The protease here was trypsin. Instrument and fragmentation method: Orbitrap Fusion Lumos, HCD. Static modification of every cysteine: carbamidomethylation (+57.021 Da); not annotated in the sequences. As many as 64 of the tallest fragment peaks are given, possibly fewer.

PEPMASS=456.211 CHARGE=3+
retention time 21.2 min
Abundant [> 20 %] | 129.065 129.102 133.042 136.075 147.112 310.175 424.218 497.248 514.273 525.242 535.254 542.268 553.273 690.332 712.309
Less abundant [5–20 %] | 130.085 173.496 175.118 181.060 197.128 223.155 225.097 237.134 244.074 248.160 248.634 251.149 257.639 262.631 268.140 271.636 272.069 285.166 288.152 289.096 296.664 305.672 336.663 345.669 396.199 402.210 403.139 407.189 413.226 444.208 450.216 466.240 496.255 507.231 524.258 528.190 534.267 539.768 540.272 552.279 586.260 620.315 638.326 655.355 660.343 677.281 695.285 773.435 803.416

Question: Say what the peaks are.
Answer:
y1 +R 175.12
y4 +GAY 466.24
y5 +S 553.27
y6 +H 690.33
y6++ 345.67
y7 +L 803.42
y7++ 402.21
y9++ +ST 496.26
y10++ +S 539.77
b2 +QC 289.10
y6-H2O++ 336.66
b2-NH3 272.07
Imm-C(cam) 133.04
Imm-Y 136.08
y10++ isotope 540.27

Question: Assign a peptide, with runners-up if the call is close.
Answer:
1) QCSSTLHSGAYR | 0.99
Apparently also in the isolation window: QRQEICQNYK/3 at m/z 456.22, with y1 147.11, b2 285.17, y2 310.18, b3 413.23, y3 424.22, b4 542.27, y4 552.28, b5 655.36, y5 712.31